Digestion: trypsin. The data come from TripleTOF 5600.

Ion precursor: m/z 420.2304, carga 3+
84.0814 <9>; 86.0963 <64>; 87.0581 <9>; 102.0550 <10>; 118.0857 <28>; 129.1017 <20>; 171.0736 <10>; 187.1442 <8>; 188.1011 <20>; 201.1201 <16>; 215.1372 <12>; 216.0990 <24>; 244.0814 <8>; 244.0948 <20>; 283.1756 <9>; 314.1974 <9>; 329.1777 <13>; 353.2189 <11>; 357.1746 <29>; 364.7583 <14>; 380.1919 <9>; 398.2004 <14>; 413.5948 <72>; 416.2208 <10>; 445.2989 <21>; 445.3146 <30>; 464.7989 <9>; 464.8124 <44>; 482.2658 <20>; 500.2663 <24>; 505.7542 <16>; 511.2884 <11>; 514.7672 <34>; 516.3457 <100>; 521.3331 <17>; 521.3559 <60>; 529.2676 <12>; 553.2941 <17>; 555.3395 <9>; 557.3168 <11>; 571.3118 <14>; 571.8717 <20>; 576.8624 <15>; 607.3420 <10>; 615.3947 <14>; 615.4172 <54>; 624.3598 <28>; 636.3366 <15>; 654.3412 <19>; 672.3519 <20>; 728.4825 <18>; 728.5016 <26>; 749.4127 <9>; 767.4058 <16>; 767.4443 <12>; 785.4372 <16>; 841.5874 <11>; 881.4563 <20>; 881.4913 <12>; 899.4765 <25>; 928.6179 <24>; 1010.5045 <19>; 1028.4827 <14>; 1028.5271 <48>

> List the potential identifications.
#1 EKLEATINELV (99%)

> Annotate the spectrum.
- 84.0814: K-NH3 immonium
- 86.0963: L/I immonium
- 102.0550: a1
- 118.0857: y1
- 329.1777: internal-TIN
- 353.2189: b3-H2O
- 357.1746: internal-INE
- 482.2658: b4-H2O
- 500.2663: b4
- 505.7542: b9-H2O^2
- 514.7672: b9^2
- 553.2941: b5-H2O
- 571.3118: b5
- 654.3412: b6-H2O
- 672.3519: b6
- 767.4443: b7-H2O
- 785.4372: b7
- 881.4563: b8-H2O
- 899.4765: b8
- 1010.5045: b9-H2O
- 1028.5271: b9

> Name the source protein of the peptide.
Thioredoxin (TXN, P10599), residues 95 to 105.